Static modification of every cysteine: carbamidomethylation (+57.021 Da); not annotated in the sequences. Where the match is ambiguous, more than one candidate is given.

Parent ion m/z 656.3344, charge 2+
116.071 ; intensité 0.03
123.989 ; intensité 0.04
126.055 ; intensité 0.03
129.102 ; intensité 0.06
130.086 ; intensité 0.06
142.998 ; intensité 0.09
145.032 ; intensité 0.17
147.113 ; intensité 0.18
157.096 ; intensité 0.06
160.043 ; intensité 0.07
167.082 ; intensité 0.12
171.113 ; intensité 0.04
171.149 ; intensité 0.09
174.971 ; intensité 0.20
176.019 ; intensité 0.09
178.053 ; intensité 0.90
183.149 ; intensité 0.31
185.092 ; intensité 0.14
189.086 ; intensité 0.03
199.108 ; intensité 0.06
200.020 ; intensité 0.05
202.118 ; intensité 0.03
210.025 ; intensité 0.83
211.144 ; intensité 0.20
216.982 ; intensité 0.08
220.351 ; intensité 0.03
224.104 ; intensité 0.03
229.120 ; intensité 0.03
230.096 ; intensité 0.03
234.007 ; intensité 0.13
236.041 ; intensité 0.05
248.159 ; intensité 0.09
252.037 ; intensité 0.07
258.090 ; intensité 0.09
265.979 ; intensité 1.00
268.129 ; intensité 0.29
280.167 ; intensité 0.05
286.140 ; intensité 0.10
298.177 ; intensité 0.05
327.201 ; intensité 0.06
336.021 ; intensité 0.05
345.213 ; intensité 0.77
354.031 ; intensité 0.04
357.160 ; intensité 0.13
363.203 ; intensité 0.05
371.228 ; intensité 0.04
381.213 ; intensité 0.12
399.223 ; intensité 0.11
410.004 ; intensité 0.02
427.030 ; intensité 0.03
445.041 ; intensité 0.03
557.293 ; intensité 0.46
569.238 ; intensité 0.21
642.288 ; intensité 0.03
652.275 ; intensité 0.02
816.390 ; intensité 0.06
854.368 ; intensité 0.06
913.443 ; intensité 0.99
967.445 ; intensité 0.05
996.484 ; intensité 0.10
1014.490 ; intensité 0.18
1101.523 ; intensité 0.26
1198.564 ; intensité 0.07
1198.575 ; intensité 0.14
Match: LPSTPCVPDPTK
Confidence: 99%
PTMs: only the fixed ones
Calculated mass: 1310.6540 Da
Matched intensity: 56%
Bond coverage: 9 of 11
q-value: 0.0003
Protein match: Axonemal dynein light intermediate polypeptide 1 (DNALI1, O14645)
Position in protein: 52-63
Measured neutral mass: 1310.654 Da
What each peak is:
116.071 ; intensité 0.03 none
123.989 ; intensité 0.04 none
126.055 ; intensité 0.03 none
129.102 ; intensité 0.06 y1-H2O
130.086 ; intensité 0.06 y1-NH3
142.998 ; intensité 0.09 none
145.032 ; intensité 0.17 none
147.113 ; intensité 0.18 y1
157.096 ; intensité 0.06 int(PS-CO)
160.043 ; intensité 0.07 none
167.082 ; intensité 0.12 int(PS-H2O)
171.113 ; intensité 0.04 int(TP-CO)
171.149 ; intensité 0.09 none
174.971 ; intensité 0.20 none
176.019 ; intensité 0.09 none
178.053 ; intensité 0.90 none
183.149 ; intensité 0.31 a2
185.092 ; intensité 0.14 int(PS)
189.086 ; intensité 0.03 int(ST)
199.108 ; intensité 0.06 int(TP)
200.020 ; intensité 0.05 none
202.118 ; intensité 0.03 none
210.025 ; intensité 0.83 none
211.144 ; intensité 0.20 b2
216.982 ; intensité 0.08 none
220.351 ; intensité 0.03 none
224.104 ; intensité 0.03 none
229.120 ; intensité 0.03 none
230.096 ; intensité 0.03 int(PC-CO)
234.007 ; intensité 0.13 none
236.041 ; intensité 0.05 none
248.159 ; intensité 0.09 y2
252.037 ; intensité 0.07 none
258.090 ; intensité 0.09 int(PC)
265.979 ; intensité 1.00 none
268.129 ; intensité 0.29 int(PST-H2O)
280.167 ; intensité 0.05 b3-H2O
286.140 ; intensité 0.10 int(PST)
298.177 ; intensité 0.05 b3
327.201 ; intensité 0.06 y3-H2O
336.021 ; intensité 0.05 none
345.213 ; intensité 0.77 y3
354.031 ; intensité 0.04 none
357.160 ; intensité 0.13 int(PCV)
363.203 ; intensité 0.05 none
371.228 ; intensité 0.04 a4
381.213 ; intensité 0.12 b4-H2O
399.223 ; intensité 0.11 b4
410.004 ; intensité 0.02 none
427.030 ; intensité 0.03 none
445.041 ; intensité 0.03 none
557.293 ; intensité 0.46 y5
569.238 ; intensité 0.21 int(PCVPD)
642.288 ; intensité 0.03 int(PSTPCV)
652.275 ; intensité 0.02 none
816.390 ; intensité 0.06 y7
854.368 ; intensité 0.06 none
913.443 ; intensité 0.99 y8
967.445 ; intensité 0.05 b9
996.484 ; intensité 0.10 y9-H2O
1014.490 ; intensité 0.18 y9
1101.523 ; intensité 0.26 y10
1198.564 ; intensité 0.07 none
1198.575 ; intensité 0.14 y11

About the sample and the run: The protease used was trypsin. MS used: Orbitrap Fusion. Fragment peaks have been charge-reduced to 1+ wherever their charge could be determined.